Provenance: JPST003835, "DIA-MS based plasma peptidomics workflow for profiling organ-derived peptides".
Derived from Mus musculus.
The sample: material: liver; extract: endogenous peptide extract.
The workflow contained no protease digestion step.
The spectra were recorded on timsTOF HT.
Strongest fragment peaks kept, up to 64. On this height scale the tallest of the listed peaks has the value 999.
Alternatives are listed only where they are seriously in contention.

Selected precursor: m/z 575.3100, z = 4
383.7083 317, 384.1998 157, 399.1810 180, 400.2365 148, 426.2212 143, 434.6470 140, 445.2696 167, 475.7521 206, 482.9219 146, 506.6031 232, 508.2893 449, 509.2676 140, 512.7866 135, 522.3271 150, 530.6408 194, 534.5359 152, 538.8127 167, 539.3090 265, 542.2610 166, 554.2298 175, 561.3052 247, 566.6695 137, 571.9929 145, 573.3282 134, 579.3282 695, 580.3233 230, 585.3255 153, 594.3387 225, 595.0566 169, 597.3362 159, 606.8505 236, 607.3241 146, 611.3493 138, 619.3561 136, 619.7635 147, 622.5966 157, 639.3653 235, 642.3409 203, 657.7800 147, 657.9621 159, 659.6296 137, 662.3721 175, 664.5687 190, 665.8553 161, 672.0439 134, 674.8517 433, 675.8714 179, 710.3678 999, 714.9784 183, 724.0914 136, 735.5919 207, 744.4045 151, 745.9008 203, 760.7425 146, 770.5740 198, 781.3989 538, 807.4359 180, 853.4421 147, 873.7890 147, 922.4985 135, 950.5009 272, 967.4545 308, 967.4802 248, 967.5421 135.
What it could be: {"ISRNWHGVPGKVDAAMAGRIY": 0.90}
Backbone bonds with an ion: 8 of 20
Source protein: Vitronectin (Vtn, P29788)
Measured neutral mass: 2297.211 Da
Order not shown by the fragments: I1-G7, P9-V12, G18-Y21
Assignments: 426.2212 b7(2+); 475.7521 b8(2+); 482.9219 b13(3+); 506.6031 b14(3+); 508.2893 y4; 579.3282 y5; 665.8553 y13-H2O(2+); 674.8517 y13(2+); 710.3678 y6; 781.3989 y7; 922.4985 a8; 950.5009 b8; 967.4545 y9